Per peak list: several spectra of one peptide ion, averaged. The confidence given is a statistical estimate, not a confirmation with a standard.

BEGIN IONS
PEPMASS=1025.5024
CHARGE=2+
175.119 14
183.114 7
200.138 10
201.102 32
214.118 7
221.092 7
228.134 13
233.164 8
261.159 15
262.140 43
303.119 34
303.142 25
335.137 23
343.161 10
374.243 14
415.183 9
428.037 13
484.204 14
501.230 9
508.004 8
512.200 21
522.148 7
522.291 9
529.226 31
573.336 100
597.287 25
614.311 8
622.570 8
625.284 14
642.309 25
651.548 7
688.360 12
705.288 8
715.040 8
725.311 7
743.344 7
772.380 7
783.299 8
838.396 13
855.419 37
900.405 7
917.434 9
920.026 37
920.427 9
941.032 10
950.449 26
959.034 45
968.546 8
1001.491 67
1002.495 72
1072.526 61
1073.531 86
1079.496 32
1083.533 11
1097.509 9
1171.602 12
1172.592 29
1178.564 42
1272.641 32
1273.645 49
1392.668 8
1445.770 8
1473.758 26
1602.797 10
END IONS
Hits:
1. GYN[Deamidated]IESLTVAPTDDPTLSR: 90%
Modified residues: deamidation on N3
Formula: C88H140N22O34
Explained intensity: 31%
Bonds covered: 8 of 18
Protein: Acetolactate synthase isozyme 3 small subunit (ilvH, P00894)
Residues: 27-45
Peak annotations:
- 573.34: y5
- 1002.50: y9 isotope
- 1001.49: y9
- 1072.53: y10
- 1273.65: y12 isotope
- 1272.64: y12
- 175.12: y1
- 1171.60: y11
- 688.36: y6
- 221.09: b2

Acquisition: Origin (species): Escherichia coli. Fragmented using HCD.